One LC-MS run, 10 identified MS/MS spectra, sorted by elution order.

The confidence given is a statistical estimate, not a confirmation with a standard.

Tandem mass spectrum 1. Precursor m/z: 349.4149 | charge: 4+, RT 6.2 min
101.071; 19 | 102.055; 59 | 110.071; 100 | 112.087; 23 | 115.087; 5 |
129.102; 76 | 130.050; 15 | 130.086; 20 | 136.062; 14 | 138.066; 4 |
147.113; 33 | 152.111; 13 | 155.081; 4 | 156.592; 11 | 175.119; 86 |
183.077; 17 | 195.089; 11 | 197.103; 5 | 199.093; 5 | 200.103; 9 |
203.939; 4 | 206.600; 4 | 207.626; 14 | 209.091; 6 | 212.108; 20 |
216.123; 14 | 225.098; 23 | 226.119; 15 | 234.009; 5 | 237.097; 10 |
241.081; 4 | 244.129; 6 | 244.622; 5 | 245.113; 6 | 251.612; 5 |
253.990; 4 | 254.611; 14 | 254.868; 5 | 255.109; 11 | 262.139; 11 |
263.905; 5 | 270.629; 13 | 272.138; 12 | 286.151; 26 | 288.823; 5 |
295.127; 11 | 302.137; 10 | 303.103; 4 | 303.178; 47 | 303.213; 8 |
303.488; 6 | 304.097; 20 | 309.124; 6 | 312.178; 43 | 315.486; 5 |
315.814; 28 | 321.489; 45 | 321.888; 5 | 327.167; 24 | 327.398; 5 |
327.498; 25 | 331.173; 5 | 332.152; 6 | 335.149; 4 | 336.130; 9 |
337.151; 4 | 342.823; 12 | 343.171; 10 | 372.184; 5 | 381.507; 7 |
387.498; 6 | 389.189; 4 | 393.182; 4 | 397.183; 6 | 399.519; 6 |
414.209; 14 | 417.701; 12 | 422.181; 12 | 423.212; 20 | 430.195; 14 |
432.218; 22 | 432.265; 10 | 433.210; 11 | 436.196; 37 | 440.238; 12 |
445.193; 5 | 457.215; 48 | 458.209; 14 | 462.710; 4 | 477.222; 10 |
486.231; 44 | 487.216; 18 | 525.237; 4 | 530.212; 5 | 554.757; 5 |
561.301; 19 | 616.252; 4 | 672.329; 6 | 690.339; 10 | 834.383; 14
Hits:
- AQSHHGSEEERK - firm
PTMs: none | Formula: C55H87N21O22 | Protein match: PX domain-containing protein kinase-like protein (PXK, Q7Z7A4)
Explained peaks: 101.071: immonium Q, 102.055: immonium E, 110.071: immonium H, 112.087: immonium R-17, 129.102: y1-18, 130.086: y1-17, 147.113: y1, 152.111: y2^2, 183.077: b2-17, 200.103: b2, 207.626: y3-18^2, 303.213: y2, 389.189: y6^2, 417.701: y7^2, 477.222: y8-18^2, 486.231: y8^2, 554.757: y9^2, 561.301: y4, 616.252: b11-17^2, 672.329: y5-18, 690.339: y5, 834.383: y7

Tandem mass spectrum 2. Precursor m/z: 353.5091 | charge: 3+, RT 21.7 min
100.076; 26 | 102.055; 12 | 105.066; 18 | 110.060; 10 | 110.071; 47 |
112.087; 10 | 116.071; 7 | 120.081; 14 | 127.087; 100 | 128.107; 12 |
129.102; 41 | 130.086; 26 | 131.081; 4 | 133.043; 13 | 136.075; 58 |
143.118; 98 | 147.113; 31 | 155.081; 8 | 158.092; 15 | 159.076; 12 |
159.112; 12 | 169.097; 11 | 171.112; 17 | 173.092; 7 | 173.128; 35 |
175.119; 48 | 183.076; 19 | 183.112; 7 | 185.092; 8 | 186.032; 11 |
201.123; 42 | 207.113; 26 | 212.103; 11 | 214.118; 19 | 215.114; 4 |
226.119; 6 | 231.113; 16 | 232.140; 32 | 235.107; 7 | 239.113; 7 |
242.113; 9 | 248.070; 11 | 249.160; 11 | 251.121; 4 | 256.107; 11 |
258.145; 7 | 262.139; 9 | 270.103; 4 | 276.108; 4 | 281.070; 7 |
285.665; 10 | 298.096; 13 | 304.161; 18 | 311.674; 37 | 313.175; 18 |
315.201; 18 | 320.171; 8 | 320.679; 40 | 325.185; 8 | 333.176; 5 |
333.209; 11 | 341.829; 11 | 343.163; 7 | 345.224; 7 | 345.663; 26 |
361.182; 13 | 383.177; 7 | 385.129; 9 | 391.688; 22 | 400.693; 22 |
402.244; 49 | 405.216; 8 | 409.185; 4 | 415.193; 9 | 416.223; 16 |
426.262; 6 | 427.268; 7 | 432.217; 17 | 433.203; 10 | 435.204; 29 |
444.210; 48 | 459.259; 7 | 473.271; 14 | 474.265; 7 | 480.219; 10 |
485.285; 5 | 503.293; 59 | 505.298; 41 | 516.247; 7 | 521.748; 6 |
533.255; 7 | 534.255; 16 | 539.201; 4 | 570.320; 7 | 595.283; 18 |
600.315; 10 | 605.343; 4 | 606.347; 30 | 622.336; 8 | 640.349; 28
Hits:
- (+43.01)-KSC(+57.02)HTGLGR - firm
PTMs: carbamylation on the N-terminus and carbamidomethylation on C3 | Formula: C41H71N17O14S | Protein match: Serotransferrin (TF, P02787)
Explained peaks: 110.071: immonium H, 112.087: immonium R-17, 133.043: immonium C(cam), 158.092: y1-17, 175.119: y1, 215.114: y2-17, 232.140: y2, 242.113: b2-17, 270.103: b4-17^2, 311.674: y6-18^2, 320.679: y6^2, 345.224: y3, 385.129: internal SC(+57.02)H, 391.688: y7-18^2, 400.693: y7^2, 402.244: y4, 435.204: y8-18^2, 444.210: y8^2, 485.285: y5-18, 503.293: y5, 539.201: b4-17, 622.336: y6-18, 640.349: y6

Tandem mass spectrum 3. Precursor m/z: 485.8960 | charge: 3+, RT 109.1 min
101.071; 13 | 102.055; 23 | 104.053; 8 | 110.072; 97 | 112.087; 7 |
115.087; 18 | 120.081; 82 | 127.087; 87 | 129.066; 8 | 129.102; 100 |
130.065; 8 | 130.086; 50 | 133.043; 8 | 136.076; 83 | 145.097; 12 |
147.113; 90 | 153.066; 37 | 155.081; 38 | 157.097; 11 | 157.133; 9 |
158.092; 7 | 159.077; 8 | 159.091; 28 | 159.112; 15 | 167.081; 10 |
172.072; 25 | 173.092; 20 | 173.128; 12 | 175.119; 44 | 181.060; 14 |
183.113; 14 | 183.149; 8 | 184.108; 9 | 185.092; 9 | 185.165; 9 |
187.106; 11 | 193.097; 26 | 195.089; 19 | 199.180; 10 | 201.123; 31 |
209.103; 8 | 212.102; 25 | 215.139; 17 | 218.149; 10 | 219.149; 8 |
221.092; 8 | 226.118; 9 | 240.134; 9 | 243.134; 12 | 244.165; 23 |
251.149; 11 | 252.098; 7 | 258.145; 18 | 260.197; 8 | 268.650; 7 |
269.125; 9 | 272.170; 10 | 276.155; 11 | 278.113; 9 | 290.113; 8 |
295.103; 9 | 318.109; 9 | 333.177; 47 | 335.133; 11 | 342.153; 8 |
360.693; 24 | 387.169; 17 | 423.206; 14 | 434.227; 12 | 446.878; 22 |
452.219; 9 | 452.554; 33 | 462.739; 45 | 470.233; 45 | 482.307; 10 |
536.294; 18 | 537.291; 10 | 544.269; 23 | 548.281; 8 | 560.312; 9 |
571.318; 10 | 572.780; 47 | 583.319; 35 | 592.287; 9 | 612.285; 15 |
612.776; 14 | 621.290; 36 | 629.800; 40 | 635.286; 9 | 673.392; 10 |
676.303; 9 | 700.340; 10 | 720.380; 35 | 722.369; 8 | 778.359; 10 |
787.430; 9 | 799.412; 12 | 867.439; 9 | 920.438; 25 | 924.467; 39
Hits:
- (+43.01)-GPNGYGFHLHGEK - firm
PTMs: carbamylation on the N-terminus | Formula: C65H90N20O19 | Protein match: Na(+)/H(+) exchange regulatory cofactor NHE-RF1 (NHERF1, O14745)
Explained peaks: 102.055: immonium E, 110.072: immonium H, 120.081: immonium F, 129.102: y1-18, 130.086: y1-17, 136.076: immonium Y, 147.113: y1, 172.072: internal NG, 184.108: internal PN-28, 193.097: internal GY-28, 195.089: internal HG, 212.102: internal PN, 221.092: internal GY, 251.149: internal HL, 258.145: y2-18, 269.125: internal PNG, 276.155: y2, 278.113: internal GYG, 295.103: b3-17, 333.177: y3, 335.133: internal NGY, 342.153: internal GFH, 360.693: y6^2, 434.227: y7^2, 452.554: y12^3, 462.739: y8^2, 470.233: y4, 544.269: y9^2, 572.780: y10^2, 583.319: y5, 621.290: y11-17^2, 629.800: y11^2, 720.380: y6, 867.439: y7, 924.467: y8

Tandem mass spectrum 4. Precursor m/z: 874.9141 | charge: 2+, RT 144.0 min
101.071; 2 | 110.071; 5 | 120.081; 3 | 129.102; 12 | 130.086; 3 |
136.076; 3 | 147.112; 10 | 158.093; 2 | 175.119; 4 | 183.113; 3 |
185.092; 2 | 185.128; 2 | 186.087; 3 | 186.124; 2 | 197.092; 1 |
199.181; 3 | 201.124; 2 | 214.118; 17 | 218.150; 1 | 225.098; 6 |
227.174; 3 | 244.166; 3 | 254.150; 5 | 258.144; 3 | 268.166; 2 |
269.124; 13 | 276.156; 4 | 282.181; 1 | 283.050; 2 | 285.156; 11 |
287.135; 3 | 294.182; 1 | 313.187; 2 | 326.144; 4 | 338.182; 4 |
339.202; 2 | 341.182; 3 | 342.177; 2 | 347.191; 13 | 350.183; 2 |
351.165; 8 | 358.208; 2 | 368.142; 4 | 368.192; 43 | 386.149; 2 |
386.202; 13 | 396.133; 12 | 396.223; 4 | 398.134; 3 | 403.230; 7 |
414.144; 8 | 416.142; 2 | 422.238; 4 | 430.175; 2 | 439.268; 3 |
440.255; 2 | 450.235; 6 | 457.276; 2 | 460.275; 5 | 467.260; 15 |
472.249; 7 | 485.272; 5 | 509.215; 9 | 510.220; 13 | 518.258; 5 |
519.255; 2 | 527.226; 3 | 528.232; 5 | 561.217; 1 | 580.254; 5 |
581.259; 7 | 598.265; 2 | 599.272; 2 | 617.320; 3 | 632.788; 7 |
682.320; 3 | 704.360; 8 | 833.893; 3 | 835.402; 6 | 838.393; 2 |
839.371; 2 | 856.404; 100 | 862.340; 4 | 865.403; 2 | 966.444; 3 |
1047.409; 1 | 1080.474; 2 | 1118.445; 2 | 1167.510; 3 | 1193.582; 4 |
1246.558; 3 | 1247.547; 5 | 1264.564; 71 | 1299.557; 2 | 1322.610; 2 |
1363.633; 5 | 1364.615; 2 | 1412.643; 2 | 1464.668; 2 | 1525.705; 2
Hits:
- VNATVPSNMMSVN(+0.98)GQAK - firm
PTMs: deamidation on N13 | Formula: C71H121N21O26S2 | Protein match: Golgi resident protein GCP60 (ACBD3, Q9H3P7)
Explained peaks: 101.071: immonium Q, 129.102: y1-18, 130.086: y1-17, 147.112: y1, 158.093: internal NA-28, 185.092: internal PS, 186.087: internal NA, 186.124: a2, 197.092: b2-17, 201.124: y2-17, 214.118: b2, 218.150: y2, 269.124: internal NAT-18, 285.156: b3, 287.135: internal NAT, 358.208: a4, 368.192: b4-18, 386.202: b4, 403.230: y4, 430.175: internal PSNM, 457.276: a5, 467.260: b5-18, 485.272: b5, 518.258: y5, 561.217: internal PSNMM, 617.320: y6, 632.788: y12^2, 682.320: y13^2, 704.360: y7, 835.402: y8, 966.444: y9, 1080.474: y10, 1167.510: y11, 1246.558: y12-18, 1247.547: y12-17, 1264.564: y12, 1363.633: y13, 1464.668: y14

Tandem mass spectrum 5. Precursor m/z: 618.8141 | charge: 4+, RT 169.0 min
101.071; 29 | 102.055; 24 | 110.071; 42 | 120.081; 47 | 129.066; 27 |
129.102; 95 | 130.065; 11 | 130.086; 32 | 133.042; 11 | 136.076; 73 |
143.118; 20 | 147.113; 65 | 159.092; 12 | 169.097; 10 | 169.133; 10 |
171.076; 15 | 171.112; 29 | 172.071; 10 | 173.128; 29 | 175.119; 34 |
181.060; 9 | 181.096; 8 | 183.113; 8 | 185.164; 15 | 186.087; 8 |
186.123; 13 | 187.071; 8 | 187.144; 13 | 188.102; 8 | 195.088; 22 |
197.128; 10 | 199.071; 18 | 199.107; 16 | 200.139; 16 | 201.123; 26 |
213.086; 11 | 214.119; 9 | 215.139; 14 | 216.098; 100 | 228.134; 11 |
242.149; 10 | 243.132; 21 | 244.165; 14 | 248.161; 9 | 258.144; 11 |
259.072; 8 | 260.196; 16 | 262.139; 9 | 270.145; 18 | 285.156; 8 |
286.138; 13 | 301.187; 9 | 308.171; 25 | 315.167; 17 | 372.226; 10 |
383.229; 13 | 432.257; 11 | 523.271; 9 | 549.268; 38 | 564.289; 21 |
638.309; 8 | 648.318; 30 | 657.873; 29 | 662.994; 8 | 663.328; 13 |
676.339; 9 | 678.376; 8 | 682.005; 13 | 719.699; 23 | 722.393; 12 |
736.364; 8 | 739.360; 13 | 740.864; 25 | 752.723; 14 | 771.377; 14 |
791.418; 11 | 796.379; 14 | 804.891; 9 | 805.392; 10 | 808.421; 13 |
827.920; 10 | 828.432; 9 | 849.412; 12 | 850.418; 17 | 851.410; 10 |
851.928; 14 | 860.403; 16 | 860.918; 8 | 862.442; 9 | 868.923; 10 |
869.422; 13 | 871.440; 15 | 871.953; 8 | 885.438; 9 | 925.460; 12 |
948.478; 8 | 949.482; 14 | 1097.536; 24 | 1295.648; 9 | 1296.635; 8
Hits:
- TNVLGHLQQGGAPTPFDRNYGTK picked at isotope +1 - good
PTMs: none | Formula: C108H167N33O34 | Protein match: ATP-dependent 6-phosphofructokinase, liver type (PFKL, P17858)
Explained peaks: 101.071: immonium Q, 110.071: immonium H, 120.081: immonium F, 129.102: y1-18, 130.086: y1-17, 136.076: immonium Y, 147.113: y1, 186.087: internal GGA, 188.102: a2, 199.071: b2-17, 216.098: b2, 248.161: y2, 270.145: internal APT, 308.171: internal LGH, 315.167: b3, 549.268: y9^2, 648.318: y11^2, 662.994: y18^3, 663.328: y18^3 M+1, 682.005: y19^3, 719.699: y20^3, 740.864: y14^2, 752.723: y21^3, 796.379: y15-17^2, 804.891: y15^2, 805.392: y15^2 M+1, 860.403: y16-17^2, 868.923: y16^2, 869.422: y16^2 M+1, 925.460: y17^2, 1097.536: y9, 1295.648: y11

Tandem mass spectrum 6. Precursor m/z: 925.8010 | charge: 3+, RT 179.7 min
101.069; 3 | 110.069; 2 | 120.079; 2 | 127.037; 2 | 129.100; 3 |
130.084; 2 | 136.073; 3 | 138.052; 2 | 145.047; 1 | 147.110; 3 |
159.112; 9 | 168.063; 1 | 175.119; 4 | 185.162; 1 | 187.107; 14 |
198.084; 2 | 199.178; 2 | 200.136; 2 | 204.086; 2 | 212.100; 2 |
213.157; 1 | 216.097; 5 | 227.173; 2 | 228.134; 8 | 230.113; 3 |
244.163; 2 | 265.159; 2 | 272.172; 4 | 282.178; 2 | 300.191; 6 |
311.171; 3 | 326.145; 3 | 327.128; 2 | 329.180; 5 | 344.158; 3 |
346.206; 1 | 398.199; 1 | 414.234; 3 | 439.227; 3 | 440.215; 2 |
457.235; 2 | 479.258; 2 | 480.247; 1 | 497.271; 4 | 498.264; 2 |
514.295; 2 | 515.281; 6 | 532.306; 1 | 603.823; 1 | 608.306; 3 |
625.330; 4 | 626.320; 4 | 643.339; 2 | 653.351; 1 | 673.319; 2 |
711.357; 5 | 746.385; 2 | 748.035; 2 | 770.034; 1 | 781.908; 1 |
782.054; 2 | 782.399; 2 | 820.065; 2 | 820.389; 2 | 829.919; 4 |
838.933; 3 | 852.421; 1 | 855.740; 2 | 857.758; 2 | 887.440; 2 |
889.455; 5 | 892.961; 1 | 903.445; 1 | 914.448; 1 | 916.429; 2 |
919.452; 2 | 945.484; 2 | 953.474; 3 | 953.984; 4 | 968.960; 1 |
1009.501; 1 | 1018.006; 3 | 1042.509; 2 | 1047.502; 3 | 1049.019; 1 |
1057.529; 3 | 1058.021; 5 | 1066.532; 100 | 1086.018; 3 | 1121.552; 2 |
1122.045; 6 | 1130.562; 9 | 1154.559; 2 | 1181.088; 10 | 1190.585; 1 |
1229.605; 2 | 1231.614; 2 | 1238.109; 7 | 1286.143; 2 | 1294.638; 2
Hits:
- SVLNTQPEQTNAGEVASSLSSTEIRR picked at isotope +1 - good
PTMs: none | Formula: C113H192N36O45 | Protein match: Histone-lysine N-methyltransferase NSD3 (NSD3, Q9BZ95)
Explained peaks: 101.069: immonium Q, 159.112: a2, 175.119: y1, 187.107: b2, 216.097: internal NT, 228.134: internal LN, 230.113: internal TQ, 282.178: b3-18, 300.191: b3, 311.171: internal LNT-18, 326.145: internal NTQ-18, 329.180: internal LNT, 344.158: internal NTQ, 414.234: b4, 497.271: b5-18, 515.281: b5, 603.823: y11^2, 625.330: b6-18, 626.320: b6-17, 643.339: b6, 653.351: y12^2, 746.385: y14^2, 781.908: y15^2, 829.919: y16-18^2, 838.933: y16^2, 889.455: y17^2, 919.452: precursor-18^3, 953.474: y18^2, 953.984: y18^2 M+1, 1009.501: y19-17^2, 1018.006: y19^2, 1057.529: y20-18^2, 1058.021: y20-17^2, 1066.532: y20^2, 1121.552: y21-18^2, 1122.045: y21-17^2, 1130.562: y21^2, 1181.088: y22^2, 1229.605: y23-17^2, 1238.109: y23^2, 1286.143: y24-17^2, 1294.638: y24^2

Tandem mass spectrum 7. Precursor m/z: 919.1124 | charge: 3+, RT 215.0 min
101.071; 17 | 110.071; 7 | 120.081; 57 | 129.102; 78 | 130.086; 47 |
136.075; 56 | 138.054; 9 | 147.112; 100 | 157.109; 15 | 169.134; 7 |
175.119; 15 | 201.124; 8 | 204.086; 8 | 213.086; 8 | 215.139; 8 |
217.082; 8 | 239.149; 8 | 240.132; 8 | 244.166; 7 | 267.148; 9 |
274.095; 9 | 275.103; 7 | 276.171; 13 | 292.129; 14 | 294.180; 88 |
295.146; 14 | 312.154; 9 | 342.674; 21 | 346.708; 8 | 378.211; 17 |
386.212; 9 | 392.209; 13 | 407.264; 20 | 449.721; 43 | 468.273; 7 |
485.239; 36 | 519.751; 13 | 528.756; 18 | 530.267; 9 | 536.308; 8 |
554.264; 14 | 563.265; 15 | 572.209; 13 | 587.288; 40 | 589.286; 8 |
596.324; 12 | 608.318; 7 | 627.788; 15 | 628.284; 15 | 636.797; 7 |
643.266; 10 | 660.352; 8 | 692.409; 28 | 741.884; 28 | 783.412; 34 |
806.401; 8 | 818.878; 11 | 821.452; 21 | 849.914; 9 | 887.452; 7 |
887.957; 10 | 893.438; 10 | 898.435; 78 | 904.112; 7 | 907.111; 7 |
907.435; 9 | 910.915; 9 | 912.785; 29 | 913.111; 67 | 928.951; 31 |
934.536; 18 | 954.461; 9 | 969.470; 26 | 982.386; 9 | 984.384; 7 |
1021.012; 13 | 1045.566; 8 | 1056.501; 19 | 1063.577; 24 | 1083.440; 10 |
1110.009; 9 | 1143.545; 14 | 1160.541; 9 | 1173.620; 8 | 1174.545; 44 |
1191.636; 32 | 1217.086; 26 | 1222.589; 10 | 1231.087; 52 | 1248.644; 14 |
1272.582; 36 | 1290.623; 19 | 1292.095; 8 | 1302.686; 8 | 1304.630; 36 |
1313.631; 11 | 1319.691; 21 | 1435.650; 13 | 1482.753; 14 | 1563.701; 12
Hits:
- RQTSGGPVDASSEYQQELERELFK picked at isotope +1 - good
PTMs: none | Formula: C117H184N34O43 | Protein match: ATP synthase peripheral stalk subunit F6, mitochondrial (ATP5PF, P18859)
Explained peaks: 101.071: immonium Q, 120.081: immonium F, 129.102: y1-18, 130.086: y1-17, 136.075: immonium Y, 147.112: y1, 217.082: internal SE, 276.171: y2-18, 292.129: internal YQ, 294.180: y2, 312.154: internal PVD, 342.674: b7^2, 346.708: y5^2, 386.212: b3, 392.209: b8^2, 407.264: y3, 449.721: b9^2, 485.239: b10^2, 519.751: b11-18^2, 528.756: b11^2, 530.267: b5, 536.308: y4, 563.265: b12-18^2, 587.288: b6, 596.324: y9^2, 627.788: b13-18^2, 628.284: b13-17^2, 636.797: b13^2, 660.352: y10^2, 692.409: y5, 741.884: y11^2, 783.412: b8, 806.401: y12^2, 821.452: y6, 849.914: y13^2, 893.438: y14^2, 898.435: b9, 910.915: b17^2, 912.785: precursor-18^3, 913.111: precursor-17^3, 928.951: y15^2, 934.536: y7, 969.470: b10, 1045.566: y8-18, 1056.501: b11, 1063.577: y8, 1110.009: b20^2, 1143.545: b12, 1173.620: y9-18, 1174.545: b21^2, 1191.636: y9, 1231.087: b22^2, 1272.582: b13, 1290.623: y23-18^2, 1302.686: y10-17, 1304.630: b23^2, 1319.691: y10, 1435.650: b14, 1482.753: y11, 1563.701: b15

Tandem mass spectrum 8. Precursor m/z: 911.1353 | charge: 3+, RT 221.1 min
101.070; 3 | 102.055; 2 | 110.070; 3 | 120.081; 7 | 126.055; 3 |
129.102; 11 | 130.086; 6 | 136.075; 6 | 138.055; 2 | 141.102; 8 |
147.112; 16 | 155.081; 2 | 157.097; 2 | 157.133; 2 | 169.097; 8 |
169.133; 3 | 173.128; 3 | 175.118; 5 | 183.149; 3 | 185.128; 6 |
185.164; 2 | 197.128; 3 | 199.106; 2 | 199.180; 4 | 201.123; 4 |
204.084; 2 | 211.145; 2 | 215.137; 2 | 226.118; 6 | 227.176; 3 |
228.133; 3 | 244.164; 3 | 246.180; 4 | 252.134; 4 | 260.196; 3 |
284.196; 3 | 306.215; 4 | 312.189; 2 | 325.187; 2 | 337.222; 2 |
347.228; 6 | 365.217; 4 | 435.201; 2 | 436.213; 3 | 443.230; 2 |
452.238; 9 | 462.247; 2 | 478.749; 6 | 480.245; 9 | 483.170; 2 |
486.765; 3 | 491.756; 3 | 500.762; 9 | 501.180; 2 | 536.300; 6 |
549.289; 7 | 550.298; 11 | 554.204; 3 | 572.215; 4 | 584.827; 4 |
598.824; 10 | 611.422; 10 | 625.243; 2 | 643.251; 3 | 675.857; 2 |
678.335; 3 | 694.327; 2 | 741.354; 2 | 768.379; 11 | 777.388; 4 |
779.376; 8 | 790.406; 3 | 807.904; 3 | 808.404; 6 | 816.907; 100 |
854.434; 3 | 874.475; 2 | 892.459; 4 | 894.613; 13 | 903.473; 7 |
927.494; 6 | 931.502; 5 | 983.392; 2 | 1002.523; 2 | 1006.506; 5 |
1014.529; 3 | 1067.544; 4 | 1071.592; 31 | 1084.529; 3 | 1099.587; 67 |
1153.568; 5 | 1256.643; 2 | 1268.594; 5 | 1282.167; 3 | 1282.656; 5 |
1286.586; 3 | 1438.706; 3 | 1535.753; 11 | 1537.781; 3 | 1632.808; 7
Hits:
- PAGPPPRETPVPPGLDFNLTESDTVK - firm
PTMs: none | Formula: C122H191N31O40 | Protein match: Caskin-2 (CASKIN2, Q8WXE0)
Explained peaks: 102.055: immonium E, 120.081: immonium F, 129.102: y1-18, 130.086: y1-17, 141.102: a2, 147.112: y1, 155.081: internal GP, 169.097: b2, 169.133: internal PV-28, 173.128: internal TV-28, 197.128: internal PV, 199.106: internal TP, 201.123: internal TV, 215.137: internal LT, 226.118: b3, 228.133: internal NL, 246.180: y2, 252.134: internal GPP, 347.228: y3, 365.217: internal PPGL, 443.230: b9-18^2, 452.238: b9^2, 480.245: internal PPGLD, 491.756: b10-18^2, 500.762: b10^2, 549.289: y5, 550.298: b11^2, 598.824: b12^2, 675.857: b14^2, 678.335: y6, 768.379: y14^2, 779.376: y7, 807.904: y15-18^2, 808.404: y15-17^2, 816.907: y15^2, 854.434: b17-18^2, 892.459: y8, 903.473: b9, 1006.506: y9, 1071.592: a11, 1099.587: b11, 1153.568: y10, 1268.594: y11, 1282.167: y24^2, 1438.706: y13, 1535.753: y14, 1632.808: y15

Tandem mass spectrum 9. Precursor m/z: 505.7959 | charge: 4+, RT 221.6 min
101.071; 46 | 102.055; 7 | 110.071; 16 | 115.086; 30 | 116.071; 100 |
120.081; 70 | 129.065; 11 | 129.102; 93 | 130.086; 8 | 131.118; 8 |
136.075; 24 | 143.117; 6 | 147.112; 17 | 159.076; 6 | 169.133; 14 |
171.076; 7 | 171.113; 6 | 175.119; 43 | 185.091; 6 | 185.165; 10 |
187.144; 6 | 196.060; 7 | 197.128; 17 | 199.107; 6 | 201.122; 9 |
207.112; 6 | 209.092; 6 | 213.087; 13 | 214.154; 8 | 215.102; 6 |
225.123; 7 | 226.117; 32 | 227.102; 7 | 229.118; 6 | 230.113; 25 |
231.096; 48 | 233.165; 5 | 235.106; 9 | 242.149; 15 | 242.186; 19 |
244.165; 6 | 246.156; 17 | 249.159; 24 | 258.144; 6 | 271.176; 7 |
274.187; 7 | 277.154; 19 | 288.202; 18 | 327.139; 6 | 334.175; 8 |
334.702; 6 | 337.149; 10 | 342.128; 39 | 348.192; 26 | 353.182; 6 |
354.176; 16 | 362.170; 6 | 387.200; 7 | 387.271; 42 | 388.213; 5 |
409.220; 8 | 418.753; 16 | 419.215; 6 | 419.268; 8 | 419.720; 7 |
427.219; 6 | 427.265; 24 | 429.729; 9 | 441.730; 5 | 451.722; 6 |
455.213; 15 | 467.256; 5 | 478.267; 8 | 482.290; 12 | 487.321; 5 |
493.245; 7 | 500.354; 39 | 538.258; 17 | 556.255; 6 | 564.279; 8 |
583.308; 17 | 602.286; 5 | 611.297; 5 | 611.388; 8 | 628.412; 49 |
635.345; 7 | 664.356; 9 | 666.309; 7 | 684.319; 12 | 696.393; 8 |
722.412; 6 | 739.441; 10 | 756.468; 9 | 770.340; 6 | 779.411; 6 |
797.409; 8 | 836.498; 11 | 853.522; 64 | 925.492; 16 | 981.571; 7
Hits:
- LKPEDITQIQPQQLVLR picked at isotope +1 - good
PTMs: none | Formula: C90H155N25O27 | Protein match: Integrin beta-1 (ITGB1, P05556)
Explained peaks: 101.071: immonium Q, 102.055: immonium E, 175.119: y1, 242.186: b2, 271.176: y2-17, 288.202: y2, 342.128: internal PED, 354.176: internal QPQ, 387.271: y3, 418.753: y7-17^2, 427.265: y7^2, 455.213: internal PEDI, 467.256: internal QIQP, 500.354: y4, 583.308: b5, 611.388: y5-17, 628.412: y5, 684.319: internal PEDITQ, 696.393: b6, 739.441: y6-17, 756.468: y6, 836.498: y7-17, 853.522: y7, 925.492: b8

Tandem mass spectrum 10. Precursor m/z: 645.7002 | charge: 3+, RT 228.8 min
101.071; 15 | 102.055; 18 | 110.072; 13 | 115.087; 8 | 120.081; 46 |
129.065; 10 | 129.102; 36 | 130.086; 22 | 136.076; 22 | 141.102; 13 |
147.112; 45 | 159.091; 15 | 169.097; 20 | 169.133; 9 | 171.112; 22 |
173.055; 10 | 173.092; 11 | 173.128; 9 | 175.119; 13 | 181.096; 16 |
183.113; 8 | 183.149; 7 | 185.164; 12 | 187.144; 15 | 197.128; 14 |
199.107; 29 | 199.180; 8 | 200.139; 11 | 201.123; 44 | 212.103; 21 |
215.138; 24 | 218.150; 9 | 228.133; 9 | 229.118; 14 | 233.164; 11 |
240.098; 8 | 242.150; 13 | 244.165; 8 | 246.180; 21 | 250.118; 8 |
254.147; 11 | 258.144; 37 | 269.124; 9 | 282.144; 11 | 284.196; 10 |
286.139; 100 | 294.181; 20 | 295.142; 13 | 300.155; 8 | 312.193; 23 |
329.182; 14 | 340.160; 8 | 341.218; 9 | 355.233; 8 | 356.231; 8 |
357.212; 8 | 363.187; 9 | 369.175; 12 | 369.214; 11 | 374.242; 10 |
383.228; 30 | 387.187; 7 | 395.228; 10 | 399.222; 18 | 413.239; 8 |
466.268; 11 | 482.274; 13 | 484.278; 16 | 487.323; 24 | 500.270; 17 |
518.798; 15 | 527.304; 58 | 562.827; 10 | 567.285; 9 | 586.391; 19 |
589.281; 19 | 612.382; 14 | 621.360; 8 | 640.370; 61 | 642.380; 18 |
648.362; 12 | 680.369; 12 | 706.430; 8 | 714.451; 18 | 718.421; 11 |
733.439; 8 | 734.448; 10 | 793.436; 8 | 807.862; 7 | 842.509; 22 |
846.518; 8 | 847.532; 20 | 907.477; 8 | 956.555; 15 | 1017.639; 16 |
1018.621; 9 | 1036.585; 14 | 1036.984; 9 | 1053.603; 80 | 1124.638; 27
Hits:
- DGLITPTIAPNGAQVLQVK - firm
PTMs: none | Formula: C86H147N23O27 | Protein match: Retrotransposon-derived protein PEG10 (PEG10, Q86TG7)
Explained peaks: 101.071: immonium Q, 129.102: y1-18, 130.086: y1-17, 147.112: y1, 173.055: b2, 244.165: y4^2, 246.180: y2, 258.144: a3, 269.124: internal PNG, 282.144: internal TPT-18, 284.196: internal GLI, 286.139: b3, 294.181: internal ITP-18, 300.155: internal TPT, 312.193: internal ITP, 340.160: internal APNG, 341.218: internal QVL, 356.231: y3-18, 357.212: y3-17, 374.242: y3, 383.228: internal PTIA, 399.222: b4, 413.239: internal ITPT, 487.323: y4, 500.270: b5, 527.304: y10^2, 562.827: y11^2, 567.285: internal PNGAQV, 586.391: y5, 714.451: y6, 718.421: y14^2, 793.436: b8-18, 842.509: y8, 956.555: y9, 1036.585: y10-17, 1053.603: y10, 1124.638: y11

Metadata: Material from Homo sapiens was analysed. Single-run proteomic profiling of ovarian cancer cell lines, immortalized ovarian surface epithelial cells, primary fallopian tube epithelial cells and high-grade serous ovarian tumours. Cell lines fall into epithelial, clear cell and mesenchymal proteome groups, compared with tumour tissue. Experimental condition: material: cell line; strain: PEO4. enzyme=trypsin. The data were collected using HCD fragmentation.